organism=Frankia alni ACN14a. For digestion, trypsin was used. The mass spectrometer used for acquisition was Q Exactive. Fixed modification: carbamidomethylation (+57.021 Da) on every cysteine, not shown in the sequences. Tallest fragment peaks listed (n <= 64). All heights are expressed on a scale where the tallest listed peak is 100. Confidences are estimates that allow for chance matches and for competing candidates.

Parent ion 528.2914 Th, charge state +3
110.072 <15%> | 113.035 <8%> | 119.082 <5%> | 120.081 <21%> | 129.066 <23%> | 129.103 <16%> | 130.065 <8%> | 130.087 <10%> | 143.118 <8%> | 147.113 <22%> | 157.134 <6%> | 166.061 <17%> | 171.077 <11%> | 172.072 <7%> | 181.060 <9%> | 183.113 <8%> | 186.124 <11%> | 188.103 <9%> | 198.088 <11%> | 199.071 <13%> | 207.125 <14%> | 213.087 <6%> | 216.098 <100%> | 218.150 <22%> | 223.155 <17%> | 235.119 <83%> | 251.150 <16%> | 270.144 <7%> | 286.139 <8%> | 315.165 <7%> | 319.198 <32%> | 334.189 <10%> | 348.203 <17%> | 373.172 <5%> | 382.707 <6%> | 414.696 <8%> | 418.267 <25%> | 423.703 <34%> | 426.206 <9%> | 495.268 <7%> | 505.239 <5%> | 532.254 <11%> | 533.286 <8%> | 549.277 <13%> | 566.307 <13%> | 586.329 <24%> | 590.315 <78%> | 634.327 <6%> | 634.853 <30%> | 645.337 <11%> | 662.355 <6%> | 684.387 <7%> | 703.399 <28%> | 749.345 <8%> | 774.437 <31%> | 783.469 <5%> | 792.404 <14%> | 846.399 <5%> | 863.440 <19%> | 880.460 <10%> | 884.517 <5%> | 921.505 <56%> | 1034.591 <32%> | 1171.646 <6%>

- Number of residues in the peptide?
  Its length is 15 residues.

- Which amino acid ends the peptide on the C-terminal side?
  Lysine, K.

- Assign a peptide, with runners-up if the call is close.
  TNVPHIFAIGDVTAK
Chance of being right: 0.99

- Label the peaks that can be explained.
  110.072,imm(H)
120.081,imm(F)
129.103,y1-H2O+
130.087,y1-NH3+
147.113,y1+
188.103,a2+
198.088,b2-H2O+
199.071,b2-NH3+
207.125,PH-CO internal
216.098,b2+
218.150,y2+
223.155,HI-CO internal
235.119,PH internal
251.150,HI internal
286.139,IGD internal
315.165,b3+
319.198,y3+
334.189,VPH internal
348.203,PHI internal
373.172,GDVT internal
418.267,y4+
495.268,PHIF internal
532.254,b5-NH3+
549.277,b5+
566.307,PHIFA internal
586.329,y11++
590.315,y6+
634.853,y12++
645.337,b6-NH3+
684.387,y13++
703.399,y7+
774.437,y8+
792.404,b7-NH3+
863.440,b8-NH3+
880.460,b8+
921.505,y9+
1034.591,y10+
1171.646,y11+

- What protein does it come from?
  Dihydrolipoyl dehydrogenase (lpd, Q0RJR2), residues 286 to 300.

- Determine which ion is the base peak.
  m/z: 216.098 | Ion: b2+ | Description: the first 2 residues (TN), charge 1+

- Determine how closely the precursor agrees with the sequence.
  Referenced to the computed m/z of 528.2911, the error is +0.6 ppm.